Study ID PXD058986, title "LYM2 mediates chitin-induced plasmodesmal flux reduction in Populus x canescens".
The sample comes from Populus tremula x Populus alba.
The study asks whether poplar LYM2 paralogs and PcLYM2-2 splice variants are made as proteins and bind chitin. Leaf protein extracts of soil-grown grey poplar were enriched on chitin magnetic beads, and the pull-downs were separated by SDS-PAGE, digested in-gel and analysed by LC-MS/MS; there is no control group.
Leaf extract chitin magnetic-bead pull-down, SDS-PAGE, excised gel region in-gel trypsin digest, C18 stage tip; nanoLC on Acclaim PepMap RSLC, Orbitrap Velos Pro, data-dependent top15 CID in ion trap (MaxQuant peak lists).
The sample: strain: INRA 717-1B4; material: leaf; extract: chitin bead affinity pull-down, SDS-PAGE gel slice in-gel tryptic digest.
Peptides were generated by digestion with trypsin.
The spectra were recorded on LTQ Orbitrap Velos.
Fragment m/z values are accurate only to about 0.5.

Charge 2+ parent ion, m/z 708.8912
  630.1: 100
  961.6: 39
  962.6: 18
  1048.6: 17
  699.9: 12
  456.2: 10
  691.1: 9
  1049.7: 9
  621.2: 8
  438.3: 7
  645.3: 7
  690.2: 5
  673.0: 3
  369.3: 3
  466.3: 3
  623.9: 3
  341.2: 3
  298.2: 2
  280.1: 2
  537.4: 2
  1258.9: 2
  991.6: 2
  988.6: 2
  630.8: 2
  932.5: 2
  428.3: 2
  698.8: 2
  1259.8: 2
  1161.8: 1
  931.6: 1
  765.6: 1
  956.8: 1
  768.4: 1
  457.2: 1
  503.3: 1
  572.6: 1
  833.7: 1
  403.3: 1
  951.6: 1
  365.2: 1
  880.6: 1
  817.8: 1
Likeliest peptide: ASPLSPVDLATFAK (prob. 0.99)
Modifications: none; Elemental formula: C65H105N15O20; Share of listed intensity explained: 79%; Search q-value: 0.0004; Neutral mass: 1415.768 Da
Fragment assignments:
365.2 → y3
466.3 → y4
537.4 → y5
961.6 → y9
1048.6 → y10
1258.9 → y12
630.1 → y12 2+
369.3 → b4
456.2 → b5
951.6 → b10
438.3 → b5-H2O
341.2 → a4
699.9 → precursor-H2O 2+
457.2 → b5 13C
962.6 → y9 13C
1049.7 → y10 13C
1259.8 → y12 13C